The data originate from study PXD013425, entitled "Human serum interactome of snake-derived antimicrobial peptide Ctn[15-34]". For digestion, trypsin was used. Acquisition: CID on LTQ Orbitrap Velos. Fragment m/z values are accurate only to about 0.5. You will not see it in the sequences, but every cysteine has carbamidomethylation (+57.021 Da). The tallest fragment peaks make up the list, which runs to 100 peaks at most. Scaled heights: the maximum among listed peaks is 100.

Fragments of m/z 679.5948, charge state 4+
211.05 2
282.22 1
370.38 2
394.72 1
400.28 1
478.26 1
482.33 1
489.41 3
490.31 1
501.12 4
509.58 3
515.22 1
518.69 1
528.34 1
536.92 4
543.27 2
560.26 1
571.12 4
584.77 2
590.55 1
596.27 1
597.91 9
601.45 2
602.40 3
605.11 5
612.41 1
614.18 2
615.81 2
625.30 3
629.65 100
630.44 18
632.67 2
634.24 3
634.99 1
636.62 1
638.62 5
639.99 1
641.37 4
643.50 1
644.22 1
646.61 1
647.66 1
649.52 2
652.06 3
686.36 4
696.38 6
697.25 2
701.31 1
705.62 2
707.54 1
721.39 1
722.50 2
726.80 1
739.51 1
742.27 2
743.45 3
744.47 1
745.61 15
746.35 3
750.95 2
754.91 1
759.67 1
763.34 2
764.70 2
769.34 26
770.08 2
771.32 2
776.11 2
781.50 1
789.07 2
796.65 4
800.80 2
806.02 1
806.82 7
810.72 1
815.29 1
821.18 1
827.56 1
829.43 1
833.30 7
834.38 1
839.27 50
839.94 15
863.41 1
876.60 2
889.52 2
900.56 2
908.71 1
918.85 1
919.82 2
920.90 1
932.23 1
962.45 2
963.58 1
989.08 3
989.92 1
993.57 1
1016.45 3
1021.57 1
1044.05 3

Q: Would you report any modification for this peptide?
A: Negative.

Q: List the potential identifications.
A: AEPLAFTFSHDYKGSTSHHLVSRK - very high, 98%

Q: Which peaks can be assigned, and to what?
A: [(489.41, "y(4)"), (602.40, "y(5) +L"), (370.38, "y(6)^2 +H"), (1044.05, "y(18)^2"), (769.34, "y(20)^3 +AF"), (839.27, "y(22)^3 +PL"), (629.65, "b(6)"), (989.08, "b(18)^2"), (745.61, "b(13)-H2O^2 or y(19)^3"), (490.31, "y(4)+i")]

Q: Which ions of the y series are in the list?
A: y4, y5, y6, y18, y20 and y22.

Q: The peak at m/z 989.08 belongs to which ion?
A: m/z 989.08: b(18)^2, the first 18 residues (AEPLAFTFSHDYKGSTSH), charge 2+.

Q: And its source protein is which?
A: Apolipoprotein B-100 (APOB, P04114), residues 1935 to 1958.

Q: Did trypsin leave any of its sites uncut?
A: 2 left uncut: after K13 and R23.